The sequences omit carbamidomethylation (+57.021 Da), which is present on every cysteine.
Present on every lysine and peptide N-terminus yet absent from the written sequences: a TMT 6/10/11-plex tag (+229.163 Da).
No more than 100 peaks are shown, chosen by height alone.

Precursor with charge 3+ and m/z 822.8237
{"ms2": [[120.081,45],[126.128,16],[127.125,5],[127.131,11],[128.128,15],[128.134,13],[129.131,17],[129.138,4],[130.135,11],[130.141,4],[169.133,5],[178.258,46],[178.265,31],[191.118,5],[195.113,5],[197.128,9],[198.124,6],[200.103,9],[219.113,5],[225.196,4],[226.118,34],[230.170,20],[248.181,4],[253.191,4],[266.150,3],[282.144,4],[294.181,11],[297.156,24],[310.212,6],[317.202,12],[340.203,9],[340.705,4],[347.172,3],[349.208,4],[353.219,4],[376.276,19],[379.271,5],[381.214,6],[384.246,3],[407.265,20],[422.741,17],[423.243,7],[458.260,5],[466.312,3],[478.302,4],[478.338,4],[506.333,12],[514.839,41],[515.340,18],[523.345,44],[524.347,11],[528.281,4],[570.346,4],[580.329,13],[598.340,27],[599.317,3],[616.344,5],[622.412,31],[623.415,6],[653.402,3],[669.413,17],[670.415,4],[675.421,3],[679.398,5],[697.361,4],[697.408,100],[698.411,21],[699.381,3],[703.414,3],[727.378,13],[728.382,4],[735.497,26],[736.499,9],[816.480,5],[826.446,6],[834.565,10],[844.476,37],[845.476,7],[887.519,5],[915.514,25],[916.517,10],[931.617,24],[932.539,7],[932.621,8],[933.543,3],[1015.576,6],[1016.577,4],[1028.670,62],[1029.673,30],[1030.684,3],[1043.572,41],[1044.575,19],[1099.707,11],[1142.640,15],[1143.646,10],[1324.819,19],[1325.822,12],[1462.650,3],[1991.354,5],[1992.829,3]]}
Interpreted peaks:
y1 +K 376.276
y2 +F 523.345
y3 +V 622.412
y4 +L 735.497
y5 +V 834.565
y6 +P 931.617
y6++ 466.312
y7 +P 1028.670
y7++ 514.839
y8 +A 1099.707
y10 +PQ 1324.819
b1 +S 317.202
b4 +PPS 598.340
b5 +V 697.408
b6 +F 844.476
b7 +A 915.514
b8 +Q 1043.572
b9 +V 1142.640
b4-H2O 580.329
b5-H2O 679.398
a4 570.346
a5 669.413
a6 816.480
a7 887.519
a8 1015.576
VP-CO internal 169.133
FA-CO internal 191.118
PP internal 195.113
VP internal 197.128
PQ-CO internal 198.124
AQ internal 200.103
FA internal 219.113
PQ internal 226.118
APP internal 266.150
PPS internal 282.144
PPV internal 294.181
PQA internal 297.156
PVL internal 310.212
FAQ internal 347.172
PPSV internal 381.214
PPVL internal 407.265
PPVLV internal 506.333
PPSVF internal 528.281
PPSVFA internal 599.317
PPVLVF internal 653.402
imm. F 120.081
intact tag 230.170
tag reporter 126.128
tag reporter 127.125
tag reporter 127.131
tag reporter 128.128
tag reporter 128.134
tag reporter 129.131
tag reporter 129.138
tag reporter 130.135
tag reporter 130.141
y7++ iso1 515.340
y2 iso1 524.347
y3 iso1 623.415
a5 iso1 670.415
b5 iso1 698.411
y4 iso1 736.499
b6 iso1 845.476
b7 iso1 916.517
y6 iso1 932.621
a8 iso1 1016.577
y7 iso1 1029.673
y7 iso2 1030.684
b8 iso1 1044.575
b9 iso1 1143.646
y10 iso1 1325.822
Proposed sequence: SPPSVFAQVPQAPPVLVFK (confidence 99%)
Modifications: only the fixed ones | Molecular formula: C113[13C]8H190N24[15N]2O28 | Calculated monoisotopic mass: 2465.4452 Da | Error: +1.6 ppm | Intensity explained: 84% | Cleavages seen: 15 of 18 | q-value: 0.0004 | Protein: Aspartate aminotransferase (Got1, G3GZZ0) | Precursor neutral mass: 2465.449 Da | Residues the ladder does not order: P2-S4, P10-Q11

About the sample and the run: Sample species: Cricetulus griseus. Conditions of this sample: tmt channels: CHO-K1-IgG cells, CHL-YN-IgG cells, lung tissue (triplicates); fraction: 23. The digesting enzyme was trypsin. Precursors were fragmented using HCD; instrument: Orbitrap Fusion Lumos.